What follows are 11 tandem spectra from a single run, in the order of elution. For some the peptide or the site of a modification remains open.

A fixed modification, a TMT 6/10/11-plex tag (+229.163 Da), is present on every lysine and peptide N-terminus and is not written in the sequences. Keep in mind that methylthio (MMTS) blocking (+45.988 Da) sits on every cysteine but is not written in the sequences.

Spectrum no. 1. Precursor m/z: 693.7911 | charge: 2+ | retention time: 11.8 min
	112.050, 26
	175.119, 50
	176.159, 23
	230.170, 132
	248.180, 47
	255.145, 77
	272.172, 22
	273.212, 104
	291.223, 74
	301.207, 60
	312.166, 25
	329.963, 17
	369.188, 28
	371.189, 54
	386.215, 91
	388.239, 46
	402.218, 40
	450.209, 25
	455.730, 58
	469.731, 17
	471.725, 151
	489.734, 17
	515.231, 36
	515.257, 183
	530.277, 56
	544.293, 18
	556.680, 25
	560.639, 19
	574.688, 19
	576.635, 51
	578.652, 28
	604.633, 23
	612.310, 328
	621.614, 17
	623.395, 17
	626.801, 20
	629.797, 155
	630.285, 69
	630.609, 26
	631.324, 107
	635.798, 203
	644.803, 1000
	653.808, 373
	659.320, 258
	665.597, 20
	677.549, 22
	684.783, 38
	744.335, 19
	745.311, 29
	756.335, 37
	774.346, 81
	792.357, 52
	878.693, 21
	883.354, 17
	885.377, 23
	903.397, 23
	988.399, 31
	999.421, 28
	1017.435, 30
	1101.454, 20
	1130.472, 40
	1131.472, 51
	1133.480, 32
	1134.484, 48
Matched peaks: 175.119 y1, 272.172 y2, 386.215 y4, 515.257 y5, 630.285 y6, 745.311 y7, 301.207 b1, 388.239 b2, 255.145 y2-NH3, 312.166 y3-NH3, 369.188 y4-NH3, 988.399 y10-H3PO4, 544.293 b4-H3PO4, 659.320 b5-H3PO4, 774.346 b6-H3PO4, 903.397 b7-H3PO4, 1017.435 b9-H3PO4, 273.212 a1, 644.803 prec-H3PO4++, 684.783 prec-H2O++, 230.170 intact tag
Suggested sequence: ASSS(+79.97)DDEGGPR
Reliability: 0.60
Other candidates: ASS(+79.97)SDDEGGPR (0.35)
Too few site-determining ions to place the modification firmly.
Precursor neutral mass: 1385.568 Da

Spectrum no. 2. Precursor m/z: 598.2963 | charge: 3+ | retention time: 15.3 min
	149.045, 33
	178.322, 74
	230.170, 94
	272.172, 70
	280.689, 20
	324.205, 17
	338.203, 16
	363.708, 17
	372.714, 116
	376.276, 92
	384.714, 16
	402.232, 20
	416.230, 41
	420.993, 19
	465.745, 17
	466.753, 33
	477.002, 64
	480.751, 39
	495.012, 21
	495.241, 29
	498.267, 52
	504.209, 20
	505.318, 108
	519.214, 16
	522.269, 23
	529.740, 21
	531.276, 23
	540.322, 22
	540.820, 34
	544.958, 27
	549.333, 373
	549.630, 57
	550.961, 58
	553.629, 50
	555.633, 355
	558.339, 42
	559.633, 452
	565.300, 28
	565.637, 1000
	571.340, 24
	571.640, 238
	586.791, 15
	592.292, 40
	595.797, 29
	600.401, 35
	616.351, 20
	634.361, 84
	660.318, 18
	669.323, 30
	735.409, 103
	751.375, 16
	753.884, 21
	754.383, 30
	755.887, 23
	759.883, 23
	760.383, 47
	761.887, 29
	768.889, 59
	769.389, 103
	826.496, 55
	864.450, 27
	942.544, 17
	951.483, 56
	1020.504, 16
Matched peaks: 376.276 y1, 505.318 y2, 634.361 y3, 735.409 y4, 864.450 y5, 951.483 y6, 338.203 b4++, 529.740 b7++, 616.351 y3-H2O, 1020.504 y7-H3PO4, 571.340 b3-NH3, 372.714 b5-H3PO4++, 416.230 b6-H3PO4++, 480.751 b7-H3PO4++, 531.276 b8-H3PO4++, 595.797 b9-H3PO4++, 660.318 b10-H3PO4++, 565.637 prec-H3PO4+++, 592.292 prec-H2O+++, 230.170 intact tag
Suggested sequence: TRTSS(+79.97)SETEEK
Reliability: 0.90
Other candidates: none found
Formula: C64[13C]8H124N17[15N]2O31P
Precursor neutral mass: 1791.867 Da

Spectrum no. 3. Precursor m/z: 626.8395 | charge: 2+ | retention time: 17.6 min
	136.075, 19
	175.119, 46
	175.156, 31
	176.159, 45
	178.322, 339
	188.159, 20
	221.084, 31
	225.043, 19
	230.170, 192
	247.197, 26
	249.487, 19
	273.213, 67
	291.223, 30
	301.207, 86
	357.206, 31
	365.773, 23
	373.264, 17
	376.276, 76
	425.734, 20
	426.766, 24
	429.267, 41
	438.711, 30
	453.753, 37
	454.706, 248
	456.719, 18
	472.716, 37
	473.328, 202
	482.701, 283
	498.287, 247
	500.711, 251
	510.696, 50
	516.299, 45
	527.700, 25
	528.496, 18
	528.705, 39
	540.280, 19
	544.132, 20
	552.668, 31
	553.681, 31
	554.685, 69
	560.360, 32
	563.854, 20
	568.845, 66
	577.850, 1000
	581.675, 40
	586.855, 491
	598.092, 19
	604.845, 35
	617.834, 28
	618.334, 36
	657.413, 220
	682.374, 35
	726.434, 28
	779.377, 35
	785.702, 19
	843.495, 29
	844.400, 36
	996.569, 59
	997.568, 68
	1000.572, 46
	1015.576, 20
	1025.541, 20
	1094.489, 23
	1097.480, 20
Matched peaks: 376.276 y1, 473.328 y2, 560.360 y3, 657.413 y4, 301.207 b1, 429.267 b2, 726.434 y5-H3PO4, 498.287 b3-H3PO4, 682.374 b5-H3PO4, 273.213 a1, 577.850 prec-H3PO4++, 617.834 prec-H2O++, 230.170 intact tag, 618.334 prec-H2O++ M+1
Suggested sequence: AQS(+79.97)PSPK
Reliability: 0.99
Other candidates: none found
Formula: C46[13C]8H92N11[15N]2O18P
Precursor neutral mass: 1251.664 Da

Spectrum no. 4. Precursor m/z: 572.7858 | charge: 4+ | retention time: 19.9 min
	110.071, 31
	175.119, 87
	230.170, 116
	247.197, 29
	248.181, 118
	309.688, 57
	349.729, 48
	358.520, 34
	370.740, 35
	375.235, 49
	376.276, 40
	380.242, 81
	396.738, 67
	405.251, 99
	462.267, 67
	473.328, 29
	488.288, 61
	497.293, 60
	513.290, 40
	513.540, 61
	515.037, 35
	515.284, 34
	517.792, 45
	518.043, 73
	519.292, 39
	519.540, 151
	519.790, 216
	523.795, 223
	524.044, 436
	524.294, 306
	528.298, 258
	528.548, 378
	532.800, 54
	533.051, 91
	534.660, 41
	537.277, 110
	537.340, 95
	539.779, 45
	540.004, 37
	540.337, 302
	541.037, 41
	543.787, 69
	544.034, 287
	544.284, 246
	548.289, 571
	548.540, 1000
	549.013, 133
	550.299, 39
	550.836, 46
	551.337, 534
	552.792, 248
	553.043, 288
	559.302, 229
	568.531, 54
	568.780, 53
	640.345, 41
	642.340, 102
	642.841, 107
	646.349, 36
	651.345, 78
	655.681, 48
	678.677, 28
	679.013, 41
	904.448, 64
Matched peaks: 175.119 y1, 375.235 y3, 462.267 y4, 309.688 y5++, 559.302 y10++, 370.740 b4++, 904.448 y8-NH3, 550.299 y10-H2O++, 642.340 y12-H3PO4++, 405.251 b5-H3PO4++, 537.277 b7-H3PO4++, 548.289 prec-H3PO4++++, 568.531 prec-NH3++++, 230.170 intact tag, 548.540 prec-H3PO4++++ M+1, 568.780 prec-NH3++++ M+1, 642.841 y12-H3PO4++ M+1
Suggested sequence: TRPRS(+79.97)PS(+79.97)PVSSERSLSR
Reliability: 0.85
Other candidates: another sequence or form (0.15)
Formula: C85[13C]4H157N30[15N]O35P2
Precursor neutral mass: 2287.114 Da

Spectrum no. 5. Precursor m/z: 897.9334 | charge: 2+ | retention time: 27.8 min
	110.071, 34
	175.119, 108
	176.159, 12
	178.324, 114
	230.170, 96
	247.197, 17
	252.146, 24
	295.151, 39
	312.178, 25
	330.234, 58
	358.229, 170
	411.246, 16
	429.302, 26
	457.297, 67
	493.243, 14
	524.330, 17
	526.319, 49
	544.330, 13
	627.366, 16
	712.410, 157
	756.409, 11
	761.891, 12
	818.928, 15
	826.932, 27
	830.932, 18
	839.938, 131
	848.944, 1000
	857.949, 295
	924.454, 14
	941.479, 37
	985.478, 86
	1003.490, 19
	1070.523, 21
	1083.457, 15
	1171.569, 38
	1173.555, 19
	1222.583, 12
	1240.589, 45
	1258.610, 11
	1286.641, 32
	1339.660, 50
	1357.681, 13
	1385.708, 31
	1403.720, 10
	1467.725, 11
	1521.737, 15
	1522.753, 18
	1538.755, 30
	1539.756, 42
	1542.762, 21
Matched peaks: 175.119 y1, 312.178 y2, 411.246 y3, 524.330 y4, 712.410 y6, 941.479 y8, 1070.523 y9, 1171.569 y10, 358.229 b1, 457.297 b2, 1083.457 b7, 295.151 y2-NH3, 924.454 y8-NH3, 1240.589 y11-H3PO4, 1339.660 y12-H3PO4, 526.319 b3-H3PO4, 627.366 b4-H3PO4, 756.409 b5-H3PO4, 985.478 b7-H3PO4, 1173.555 b9-H3PO4, 1286.641 b10-H3PO4, 1385.708 b11-H3PO4, 761.891 b12-H3PO4++, 330.234 a1, 429.302 a2, 848.944 prec-H3PO4++, 110.071 immonium H, 230.170 intact tag
Suggested sequence: QVS(+79.97)TENDSTLVHR
Reliability: 0.85
Other candidates: QVST(+79.97)ENDSTLVHR (0.10)
Too few site-determining ions to place the modification firmly.
Formula: C68[13C]4H121N21[15N]O29P
Precursor neutral mass: 1793.852 Da

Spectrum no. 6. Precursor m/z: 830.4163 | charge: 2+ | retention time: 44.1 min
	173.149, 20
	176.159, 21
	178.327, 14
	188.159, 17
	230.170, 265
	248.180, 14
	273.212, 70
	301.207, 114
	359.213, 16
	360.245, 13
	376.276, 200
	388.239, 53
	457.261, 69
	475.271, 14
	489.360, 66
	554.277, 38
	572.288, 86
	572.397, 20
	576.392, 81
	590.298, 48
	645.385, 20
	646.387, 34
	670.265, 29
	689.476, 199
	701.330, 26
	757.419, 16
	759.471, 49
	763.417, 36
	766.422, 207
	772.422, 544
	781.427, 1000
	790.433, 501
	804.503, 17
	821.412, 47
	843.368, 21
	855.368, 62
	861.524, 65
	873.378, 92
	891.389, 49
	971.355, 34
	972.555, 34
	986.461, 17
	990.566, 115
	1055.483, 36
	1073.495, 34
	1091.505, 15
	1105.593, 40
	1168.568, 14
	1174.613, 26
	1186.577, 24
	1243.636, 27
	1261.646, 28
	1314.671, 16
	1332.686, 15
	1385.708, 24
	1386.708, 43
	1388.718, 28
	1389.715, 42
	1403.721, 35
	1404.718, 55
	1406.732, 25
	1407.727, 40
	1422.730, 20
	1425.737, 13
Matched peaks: 376.276 y1, 489.360 y2, 576.392 y3, 689.476 y4, 804.503 y5, 861.524 y6, 990.566 y7, 1105.593 y8, 301.207 b1, 388.239 b2, 670.265 b4, 971.355 b7, 972.555 y7-H2O, 1174.613 y9-H3PO4, 1261.646 y10-H3PO4, 457.261 b3-H3PO4, 572.288 b4-H3PO4, 701.330 b5-H3PO4, 873.378 b7-H3PO4, 986.461 b8-H3PO4, 1073.495 b9-H3PO4, 1186.577 b10-H3PO4, 273.212 a1, 360.245 a2, 781.427 prec-H3PO4++, 821.412 prec-H2O++, 230.170 intact tag
Suggested sequence: ASS(+79.97)DEGDLSLK
Reliability: 0.98
Other candidates: none found
Formula: C61[13C]8H117N14[15N]2O28P
Precursor neutral mass: 1658.818 Da

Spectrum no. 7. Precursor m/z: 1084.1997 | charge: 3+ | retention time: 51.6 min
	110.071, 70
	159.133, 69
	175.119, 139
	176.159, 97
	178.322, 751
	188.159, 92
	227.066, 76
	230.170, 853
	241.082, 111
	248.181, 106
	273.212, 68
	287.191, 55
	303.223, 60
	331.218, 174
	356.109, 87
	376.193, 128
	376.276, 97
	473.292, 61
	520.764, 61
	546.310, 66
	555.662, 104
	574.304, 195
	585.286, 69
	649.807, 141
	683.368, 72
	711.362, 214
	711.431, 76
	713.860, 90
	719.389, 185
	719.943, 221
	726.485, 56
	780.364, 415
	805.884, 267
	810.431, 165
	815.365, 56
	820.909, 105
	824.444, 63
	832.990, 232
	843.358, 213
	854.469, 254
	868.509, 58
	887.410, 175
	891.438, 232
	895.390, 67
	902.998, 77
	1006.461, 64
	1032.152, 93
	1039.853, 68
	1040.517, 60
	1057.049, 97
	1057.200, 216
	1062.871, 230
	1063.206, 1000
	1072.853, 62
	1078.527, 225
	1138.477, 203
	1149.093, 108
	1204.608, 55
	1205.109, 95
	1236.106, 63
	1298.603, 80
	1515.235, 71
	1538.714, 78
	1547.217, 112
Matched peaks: 175.119 y1, 376.193 y3, 780.364 y6, 895.390 y7, 1138.477 y9, 805.884 y11++, 1204.608 y16++, 331.218 b1, 843.358 b5, 713.860 b8++, 820.909 b10++, 1057.049 b12++, 1236.106 b15++, 303.223 a1, 815.365 a5, 230.170 intact tag, 1205.109 y16++ M+1
Suggested sequence: TFCSEPEKVDKDNEDFQESNR
Reliability: 0.90
Other candidates: none found
Formula: C129[13C]12H219N32[15N]3O48S2
Precursor neutral mass: 3249.577 Da

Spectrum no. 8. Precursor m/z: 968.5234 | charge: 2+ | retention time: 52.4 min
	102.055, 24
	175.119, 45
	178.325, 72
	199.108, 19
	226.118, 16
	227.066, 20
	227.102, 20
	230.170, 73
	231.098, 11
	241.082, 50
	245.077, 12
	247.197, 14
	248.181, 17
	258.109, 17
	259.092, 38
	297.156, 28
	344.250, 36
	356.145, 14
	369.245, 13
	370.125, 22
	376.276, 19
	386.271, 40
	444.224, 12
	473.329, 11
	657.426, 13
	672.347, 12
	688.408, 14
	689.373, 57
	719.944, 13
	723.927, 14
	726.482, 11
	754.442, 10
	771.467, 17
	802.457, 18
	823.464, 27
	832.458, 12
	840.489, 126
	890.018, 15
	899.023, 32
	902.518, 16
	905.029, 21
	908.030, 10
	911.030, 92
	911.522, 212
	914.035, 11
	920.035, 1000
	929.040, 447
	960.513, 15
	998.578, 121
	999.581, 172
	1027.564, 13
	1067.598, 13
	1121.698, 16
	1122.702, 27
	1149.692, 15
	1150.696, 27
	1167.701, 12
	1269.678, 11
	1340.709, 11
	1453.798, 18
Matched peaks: 175.119 y1, 689.373 y6, 802.457 y7, 998.578 y9, 386.271 b1, 657.426 b4, 771.467 b5, 672.347 y6-NH3, 1067.598 y10-H3PO4, 754.442 b5-NH3, 840.489 b6-H3PO4, 1149.692 b9-H3PO4, 230.170 intact tag
Suggested sequence: RLASNS(+79.97)PVLPQAFAR
Reliability: 0.90
Other candidates: none found
Formula: C80[13C]4H140N24[15N]O25P
Precursor neutral mass: 1935.032 Da

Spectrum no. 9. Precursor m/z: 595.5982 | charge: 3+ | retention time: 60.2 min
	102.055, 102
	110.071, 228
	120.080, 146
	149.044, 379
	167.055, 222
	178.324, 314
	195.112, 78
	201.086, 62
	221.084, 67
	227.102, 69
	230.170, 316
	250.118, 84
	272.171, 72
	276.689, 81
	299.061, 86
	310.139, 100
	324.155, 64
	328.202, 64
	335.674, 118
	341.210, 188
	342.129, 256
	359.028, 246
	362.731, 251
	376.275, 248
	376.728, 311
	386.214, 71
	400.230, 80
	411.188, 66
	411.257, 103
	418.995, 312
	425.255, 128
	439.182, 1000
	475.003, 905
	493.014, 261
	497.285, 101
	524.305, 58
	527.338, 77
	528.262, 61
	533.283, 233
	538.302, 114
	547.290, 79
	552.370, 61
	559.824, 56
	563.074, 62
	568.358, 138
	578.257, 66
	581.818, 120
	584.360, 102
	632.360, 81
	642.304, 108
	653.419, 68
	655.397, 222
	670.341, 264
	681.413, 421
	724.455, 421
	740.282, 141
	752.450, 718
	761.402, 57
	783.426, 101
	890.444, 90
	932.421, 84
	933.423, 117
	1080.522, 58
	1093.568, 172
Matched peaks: 272.171 y2, 386.214 y3, 533.283 y4, 670.341 y5, 335.674 y5++, 783.426 y6, 932.421 y7, 740.282 b4, 528.262 b3-H3PO4, 642.304 b4-H3PO4, 110.071 immonium H, 120.080 immonium F, 230.170 intact tag
Suggested sequence: DS(+79.97)NNLCLHFNPR
Reliability: 0.90
Other candidates: none found
Formula: C69[13C]4H115N21[15N]O24PS2
Precursor neutral mass: 1783.773 Da

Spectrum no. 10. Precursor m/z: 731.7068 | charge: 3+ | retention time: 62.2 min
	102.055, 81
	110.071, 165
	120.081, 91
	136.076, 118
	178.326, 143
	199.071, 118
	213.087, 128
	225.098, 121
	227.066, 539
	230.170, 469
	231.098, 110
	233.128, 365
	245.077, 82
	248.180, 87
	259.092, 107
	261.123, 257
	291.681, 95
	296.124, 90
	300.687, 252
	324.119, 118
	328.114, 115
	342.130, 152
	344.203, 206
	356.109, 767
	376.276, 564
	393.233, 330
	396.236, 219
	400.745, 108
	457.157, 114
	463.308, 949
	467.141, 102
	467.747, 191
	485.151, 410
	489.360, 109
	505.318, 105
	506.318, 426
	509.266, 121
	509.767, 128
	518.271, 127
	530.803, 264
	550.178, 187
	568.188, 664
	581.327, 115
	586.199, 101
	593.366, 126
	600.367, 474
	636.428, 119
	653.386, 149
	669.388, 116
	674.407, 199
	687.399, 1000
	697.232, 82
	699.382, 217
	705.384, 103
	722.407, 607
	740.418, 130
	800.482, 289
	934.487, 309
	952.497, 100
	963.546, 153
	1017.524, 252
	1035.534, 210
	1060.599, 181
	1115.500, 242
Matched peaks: 376.276 y1, 463.308 y2, 600.367 y3, 300.687 y3++, 687.399 y4, 344.203 y4++, 800.482 y5, 400.745 y5++, 963.546 y6, 1060.599 y7, 530.803 y7++, 581.327 y8++, 393.233 b1, 506.318 b2, 653.386 b3, 291.681 y3-H2O++, 669.388 y4-H2O, 722.407 b4-H3PO4, 934.487 b6-H3PO4, 1035.534 b7-H3PO4, 1115.500 b7-H2O, 213.087 internal-PD, 225.098 internal-SH, 233.128 internal-PY-CO, 261.123 internal-PY, 110.071 immonium H, 120.081 immonium F, 136.076 immonium Y, 230.170 intact tag
Suggested sequence: YIFS(+79.97)PDTPYISHSK
Reliability: 0.95
Other candidates: none found
Formula: C94[13C]8H152N19[15N]2O30P
Precursor neutral mass: 2192.099 Da

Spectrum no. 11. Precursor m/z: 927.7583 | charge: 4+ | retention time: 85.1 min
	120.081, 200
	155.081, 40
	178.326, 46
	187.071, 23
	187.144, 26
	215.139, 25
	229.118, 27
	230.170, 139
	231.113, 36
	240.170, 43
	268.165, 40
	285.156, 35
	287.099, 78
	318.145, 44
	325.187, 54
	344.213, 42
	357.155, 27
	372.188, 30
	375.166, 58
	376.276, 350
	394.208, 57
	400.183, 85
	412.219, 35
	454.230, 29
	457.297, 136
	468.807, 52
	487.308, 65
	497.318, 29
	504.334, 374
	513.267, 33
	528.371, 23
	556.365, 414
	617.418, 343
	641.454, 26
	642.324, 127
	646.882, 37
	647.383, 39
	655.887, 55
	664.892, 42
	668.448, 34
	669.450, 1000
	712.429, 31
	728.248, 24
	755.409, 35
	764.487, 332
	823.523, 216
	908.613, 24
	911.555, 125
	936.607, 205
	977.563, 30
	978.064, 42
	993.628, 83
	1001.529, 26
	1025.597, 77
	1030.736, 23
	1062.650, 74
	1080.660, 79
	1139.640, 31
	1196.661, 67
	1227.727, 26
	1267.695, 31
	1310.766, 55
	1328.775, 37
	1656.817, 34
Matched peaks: 376.276 y1, 504.334 y2, 617.418 y3, 764.487 y4, 911.555 y5, 1025.597 y6, 1139.640 y7, 1196.661 y8, 1267.695 y9, 344.213 b1, 457.297 b2, 556.365 b3, 669.450 b4, 823.523 b6, 936.607 b7, 993.628 b8, 1080.660 b9, 1227.727 b10, 1328.775 b11, 487.308 y2-NH3, 1062.650 b9-H2O, 1310.766 b11-H2O, 528.371 a3, 641.454 a4, 908.613 a7, 155.081 internal-PG, 187.071 internal-GE, 187.144 internal-TI-CO, 215.139 internal-TI, 229.118 internal-ID, 268.165 internal-LPG, 285.156 internal-GNL, 287.099 internal-DGN, 325.187 internal-PGIG, 400.183 internal-IDGN, 412.219 internal-PGIGS, 120.081 immonium F, 230.170 intact tag
Suggested sequence: NLVLPGIGSFTIIDGNLVSGEDAGNNFFLQK
Reliability: 0.99
Other candidates: none found
Formula: C163[13C]8H269N39[15N]2O50
Precursor neutral mass: 3707.004 Da

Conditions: The sample is from Mus musculus. Sample conditions: strain: C57BL/6J; material: quadriceps muscle; extract: TiO2 phosphopeptide enrichment (acetyl-lysine flow-through); sex: male; mixed groups: young, aged, aged + Corylin, pooled reference. Proteins were cut into peptides with trypsin. What were the spectra measured on? Orbitrap Fusion Lumos.